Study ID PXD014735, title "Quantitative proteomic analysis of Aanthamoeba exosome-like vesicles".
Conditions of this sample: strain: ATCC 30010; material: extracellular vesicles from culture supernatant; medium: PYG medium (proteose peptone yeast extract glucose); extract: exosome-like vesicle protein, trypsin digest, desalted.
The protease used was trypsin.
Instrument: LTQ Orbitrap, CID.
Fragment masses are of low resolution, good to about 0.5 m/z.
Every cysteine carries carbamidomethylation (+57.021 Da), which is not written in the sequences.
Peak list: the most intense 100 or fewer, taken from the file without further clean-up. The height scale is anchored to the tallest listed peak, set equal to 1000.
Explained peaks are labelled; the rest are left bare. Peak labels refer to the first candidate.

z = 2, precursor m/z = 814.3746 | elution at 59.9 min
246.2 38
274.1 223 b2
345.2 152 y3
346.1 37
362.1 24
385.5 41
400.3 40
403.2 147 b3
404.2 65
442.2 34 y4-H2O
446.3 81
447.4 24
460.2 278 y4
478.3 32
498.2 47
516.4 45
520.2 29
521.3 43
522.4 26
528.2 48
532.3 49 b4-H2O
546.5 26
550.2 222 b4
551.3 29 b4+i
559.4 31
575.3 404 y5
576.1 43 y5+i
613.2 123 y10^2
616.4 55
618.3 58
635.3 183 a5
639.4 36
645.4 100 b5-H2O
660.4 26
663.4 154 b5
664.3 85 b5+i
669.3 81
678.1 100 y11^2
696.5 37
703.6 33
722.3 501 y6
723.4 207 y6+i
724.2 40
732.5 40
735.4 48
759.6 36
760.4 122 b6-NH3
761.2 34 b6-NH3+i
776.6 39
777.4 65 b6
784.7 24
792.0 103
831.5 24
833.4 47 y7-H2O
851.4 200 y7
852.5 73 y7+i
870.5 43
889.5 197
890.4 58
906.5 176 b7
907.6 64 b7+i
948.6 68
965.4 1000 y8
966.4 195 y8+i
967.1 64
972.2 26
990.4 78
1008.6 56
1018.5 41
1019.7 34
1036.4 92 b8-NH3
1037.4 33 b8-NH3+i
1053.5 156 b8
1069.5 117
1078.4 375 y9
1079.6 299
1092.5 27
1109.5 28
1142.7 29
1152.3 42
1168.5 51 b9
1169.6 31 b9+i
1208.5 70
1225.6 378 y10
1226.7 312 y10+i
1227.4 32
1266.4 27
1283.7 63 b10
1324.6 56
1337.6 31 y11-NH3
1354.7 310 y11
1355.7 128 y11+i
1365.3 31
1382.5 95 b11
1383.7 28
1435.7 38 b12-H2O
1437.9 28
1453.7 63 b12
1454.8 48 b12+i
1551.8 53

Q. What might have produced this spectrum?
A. SWEFLNEFDDVAR
Estimated confidence: very strong

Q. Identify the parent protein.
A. Inosineuridine preferring nucleoside hydrolase family protein (ACA1_101060, L8GG65), residues 233 to 245.

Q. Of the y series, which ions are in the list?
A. y3, y4, y5, y6, y7, y8, y9, y10 and y11.